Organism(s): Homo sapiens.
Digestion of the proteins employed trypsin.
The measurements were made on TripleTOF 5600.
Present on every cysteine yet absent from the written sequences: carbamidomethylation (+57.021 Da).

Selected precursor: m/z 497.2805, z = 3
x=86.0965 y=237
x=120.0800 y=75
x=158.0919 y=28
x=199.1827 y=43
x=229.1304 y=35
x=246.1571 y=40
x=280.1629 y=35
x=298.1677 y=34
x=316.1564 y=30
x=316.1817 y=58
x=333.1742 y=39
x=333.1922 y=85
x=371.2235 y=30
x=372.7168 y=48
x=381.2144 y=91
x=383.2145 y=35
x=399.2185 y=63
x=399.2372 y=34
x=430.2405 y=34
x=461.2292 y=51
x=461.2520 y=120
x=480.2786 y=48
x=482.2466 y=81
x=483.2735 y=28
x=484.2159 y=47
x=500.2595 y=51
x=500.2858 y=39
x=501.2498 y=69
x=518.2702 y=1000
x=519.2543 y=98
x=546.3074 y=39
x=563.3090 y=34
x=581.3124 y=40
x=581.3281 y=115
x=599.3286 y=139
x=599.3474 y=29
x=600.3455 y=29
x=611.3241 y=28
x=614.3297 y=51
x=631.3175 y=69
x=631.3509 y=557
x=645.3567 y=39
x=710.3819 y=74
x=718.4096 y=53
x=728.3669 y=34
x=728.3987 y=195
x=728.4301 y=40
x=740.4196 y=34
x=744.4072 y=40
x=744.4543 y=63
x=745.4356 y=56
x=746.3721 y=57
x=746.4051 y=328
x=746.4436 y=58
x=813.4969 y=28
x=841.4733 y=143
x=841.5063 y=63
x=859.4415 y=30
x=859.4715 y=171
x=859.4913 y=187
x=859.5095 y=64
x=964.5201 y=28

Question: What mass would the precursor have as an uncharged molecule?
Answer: 1488.820 Da; that is (m/z − 1.00728) times 3.

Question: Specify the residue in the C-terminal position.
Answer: R, arginine.

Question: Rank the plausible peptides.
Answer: TPSLTVFLLGQSAR
Estimated confidence: 99%
Other candidates: none close

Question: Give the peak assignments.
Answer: 518.2702 [y5+] | 631.3509 [y6+] | 746.4051 [b7+] | 86.0965 [Imm-L/I] | 728.3987 [b7-H2O+] | 859.4913 [b8+] | 841.4733 [b8-H2O+] | 461.2520 [y4+] | 581.3281 [b6-H2O+] | 381.2144 [b4-H2O+] | 333.1922 [y3+] | 120.0800 [Imm-F] | 501.2498 [y5-NH3+] | 399.2185 [b4+] | 316.1817 [y6++] | 718.4096 [a7+] | 614.3297 [y6-NH3+] | 500.2595 [y5-H2O+] | 372.7168 [y7++] | 246.1571 [y2+] | 546.3074 [y10++] | 645.3567 [internal PSLTVF] | 229.1304 [y2-NH3+] | 316.1564 [y3-NH3+] | 599.3474 [b6+] | 158.0919 [y1-NH3+]

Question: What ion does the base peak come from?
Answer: m/z 518.2702 is labelled y5+, which refers to the last 5 residues (GQSAR), charge 1+.

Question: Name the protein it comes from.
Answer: DNA-directed RNA polymerase II subunit RPB1 (POLR2A, P24928), residues 1136 to 1149.

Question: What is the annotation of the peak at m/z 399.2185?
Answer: m/z: 399.2185 | Ion: b4+ | Description: the first 4 residues (TPSL), charge 1+

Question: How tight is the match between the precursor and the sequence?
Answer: The theoretical value, m/z 497.2840, yields a relative error of -6.9 ppm.